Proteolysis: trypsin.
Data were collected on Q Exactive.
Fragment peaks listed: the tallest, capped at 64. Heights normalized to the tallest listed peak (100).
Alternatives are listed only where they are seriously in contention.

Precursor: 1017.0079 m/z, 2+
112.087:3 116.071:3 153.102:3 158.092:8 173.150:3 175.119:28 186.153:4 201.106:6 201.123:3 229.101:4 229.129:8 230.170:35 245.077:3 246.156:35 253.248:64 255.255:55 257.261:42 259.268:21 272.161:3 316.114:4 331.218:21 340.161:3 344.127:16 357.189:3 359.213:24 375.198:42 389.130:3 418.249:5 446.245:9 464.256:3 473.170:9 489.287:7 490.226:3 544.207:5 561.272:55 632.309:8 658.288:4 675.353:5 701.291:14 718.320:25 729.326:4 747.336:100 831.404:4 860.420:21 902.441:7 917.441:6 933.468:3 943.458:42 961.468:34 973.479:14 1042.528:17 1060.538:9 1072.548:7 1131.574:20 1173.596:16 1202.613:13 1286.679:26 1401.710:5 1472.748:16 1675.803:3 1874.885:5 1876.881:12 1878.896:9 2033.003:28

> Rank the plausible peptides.
* [TMT6plex]-ESDADITVAALPMDEAR: very strong, 99%

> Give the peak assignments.
112.087 imm(R-NH3), 158.092 y1-NH3, 175.119 y1, 201.106 int. PM-CO, 201.123 int. TV, 229.101 int. PM, 229.129 y2-NH3, 230.170 cleaved tag, 245.077 int. DE, 246.156 y2, 272.161 int. TVA, 316.114 int. DEA, 331.218 a1, 344.127 int. PMD, 357.189 y3-H2O, 359.213 b1, 375.198 y3, 389.130 int. SDAD, 418.249 a2, 446.245 b2, 473.170 int. PMDE, 490.226 y4, 544.207 int. PMDEA, 561.272 b3, 632.309 b4, 701.291 y6-NH3, 718.320 y6, 729.326 b5-H2O, 747.336 b5, 831.404 y7, 860.420 b6, 902.441 y8, 933.468 a7, 943.458 b7-H2O, 961.468 b7, 973.479 y9, 1042.528 b8-H2O, 1060.538 b8, 1072.548 y10, 1131.574 b9, 1173.596 y11, 1202.613 b10, 1286.679 y12, 1401.710 y13, 1472.748 y14, 2033.003 prec

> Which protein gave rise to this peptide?
Glucose-1-phosphate adenylyltransferase (KIW84_053106, A0A9D5AFT4, Pisum sativum), residues 226 to 242.